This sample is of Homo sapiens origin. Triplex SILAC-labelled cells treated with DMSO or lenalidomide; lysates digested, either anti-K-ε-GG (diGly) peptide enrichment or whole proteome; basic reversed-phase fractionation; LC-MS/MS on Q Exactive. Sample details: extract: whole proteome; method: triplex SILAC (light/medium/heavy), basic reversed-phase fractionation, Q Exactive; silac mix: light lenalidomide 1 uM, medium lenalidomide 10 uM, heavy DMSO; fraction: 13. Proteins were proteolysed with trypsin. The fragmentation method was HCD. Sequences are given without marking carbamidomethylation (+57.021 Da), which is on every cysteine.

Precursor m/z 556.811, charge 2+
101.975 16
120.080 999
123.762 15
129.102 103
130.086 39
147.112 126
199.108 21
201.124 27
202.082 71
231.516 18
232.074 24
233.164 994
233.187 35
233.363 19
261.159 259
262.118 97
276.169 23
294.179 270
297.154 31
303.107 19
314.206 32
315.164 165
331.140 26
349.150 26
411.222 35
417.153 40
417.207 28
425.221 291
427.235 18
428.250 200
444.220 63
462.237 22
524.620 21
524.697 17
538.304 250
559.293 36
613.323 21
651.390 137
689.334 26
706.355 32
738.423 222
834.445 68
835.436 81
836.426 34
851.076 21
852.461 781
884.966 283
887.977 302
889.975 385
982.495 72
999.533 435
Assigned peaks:
imm. F 120.080
y1-H2O 129.102
y1-NH3 130.086
y1 147.112
internal SI 201.124
internal NS 202.082
a2 233.164
b2 261.159
internal FN 262.118
y2-H2O 276.169
y2 294.179
internal NSI-H2O 297.154
internal SIL 314.206
internal NSI 315.164
internal FNS-H2O 331.140
internal FNS 349.150
y3 425.221
internal NSIL 428.250
b4-H2O 444.220
b4 462.237
y4 538.304
y5 651.390
y6 738.423
y7-H2O 834.445
y7-NH3 835.436
y7 852.461
y8-NH3 982.495
y8 999.533
Suggested sequence: IFNSILMFK
Assignment confidence: 99%
Lower-ranked matches: none close
Modified residues: none
Chemical formula: C54H85N11O12S
Protein: Lethal(3)malignant brain tumor-like protein 3 (L3MBTL3, Q96JM7)
Species: Homo sapiens
Neutral mass: 1111.607 Da
Order not fixed by the main ion series: none